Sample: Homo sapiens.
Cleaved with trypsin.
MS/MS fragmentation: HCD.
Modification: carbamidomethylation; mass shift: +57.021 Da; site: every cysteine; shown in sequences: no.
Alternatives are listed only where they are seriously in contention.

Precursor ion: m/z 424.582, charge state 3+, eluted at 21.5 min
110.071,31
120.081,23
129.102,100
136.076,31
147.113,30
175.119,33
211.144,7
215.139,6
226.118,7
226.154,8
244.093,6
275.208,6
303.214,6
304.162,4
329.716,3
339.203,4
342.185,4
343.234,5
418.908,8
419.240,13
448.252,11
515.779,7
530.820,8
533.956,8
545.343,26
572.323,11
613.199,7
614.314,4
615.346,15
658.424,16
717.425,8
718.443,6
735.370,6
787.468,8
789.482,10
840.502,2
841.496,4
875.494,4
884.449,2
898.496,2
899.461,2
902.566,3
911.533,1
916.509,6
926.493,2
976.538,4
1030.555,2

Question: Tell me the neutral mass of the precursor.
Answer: By the relation M = (m/z − 1.00728) × 3, M is 1270.724 Da.

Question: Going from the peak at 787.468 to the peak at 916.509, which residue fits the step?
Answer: Here the gap is 129.041, a match for glutamate (E) with its residue mass of 129.043.

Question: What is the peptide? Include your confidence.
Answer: KLNEEIERLK
How sure: 99%

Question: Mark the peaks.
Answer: 147.113 y1 | 545.343 y4 | 658.424 y5 | 329.716 y5^2 | 787.468 y6 | 916.509 y7 | 1030.555 y8 | 515.779 y8^2 | 572.323 y9^2 | 614.314 b5 | 129.102 y1-H2O | 898.496 y7-H2O | 339.203 b3-NH3 | 418.908 prec-NH3^3

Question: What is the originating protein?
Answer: Serine/threonine-protein kinase MRCK beta (CDC42BPB, Q9Y5S2), residues 489 to 498.

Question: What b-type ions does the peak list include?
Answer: b5.

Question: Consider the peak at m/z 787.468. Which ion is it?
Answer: Peak at m/z 787.468, assigned y6: the last 6 residues (EIERLK), charge 1+.